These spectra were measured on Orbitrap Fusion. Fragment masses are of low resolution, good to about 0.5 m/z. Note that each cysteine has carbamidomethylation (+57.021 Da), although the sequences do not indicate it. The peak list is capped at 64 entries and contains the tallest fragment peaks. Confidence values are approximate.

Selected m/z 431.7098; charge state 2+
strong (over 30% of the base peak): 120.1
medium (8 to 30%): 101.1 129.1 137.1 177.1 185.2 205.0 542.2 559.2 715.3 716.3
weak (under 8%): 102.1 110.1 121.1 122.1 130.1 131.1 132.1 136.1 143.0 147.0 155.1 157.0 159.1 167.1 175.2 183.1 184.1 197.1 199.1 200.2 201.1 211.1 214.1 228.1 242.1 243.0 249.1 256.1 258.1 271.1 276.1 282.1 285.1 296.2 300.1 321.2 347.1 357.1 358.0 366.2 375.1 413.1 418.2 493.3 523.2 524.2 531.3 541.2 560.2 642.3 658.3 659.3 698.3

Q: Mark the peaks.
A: 185.2 is y1 +R[Label:13C(6)15N(4)], 300.1 is y2 +D, 559.2 is y4 +QM, 658.3 is y5 +V, 715.3 is y6 +G, 205.0 is b2 +FG, 167.1 is y1-H2O, 282.1 is y2-H2O, 413.1 is y3-H2O, 541.2 is y4-H2O, 542.2 is y4-NH3, 698.3 is y6-NH3, 177.1 is a2, 276.1 is a3, 560.2 is y4 isotope, 659.3 is y5 isotope, 716.3 is y6 isotope

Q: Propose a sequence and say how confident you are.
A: FGVQMDR[Label:13C(6)15N(4)]
Assignment confidence: near certain, 99%
Could also be: none in contention

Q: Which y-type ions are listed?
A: y1, y2, y4, y5 and y6.

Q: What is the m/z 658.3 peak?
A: Ion y5 is the peak at m/z 658.3: the last 5 residues (VQMDR), charge 1+.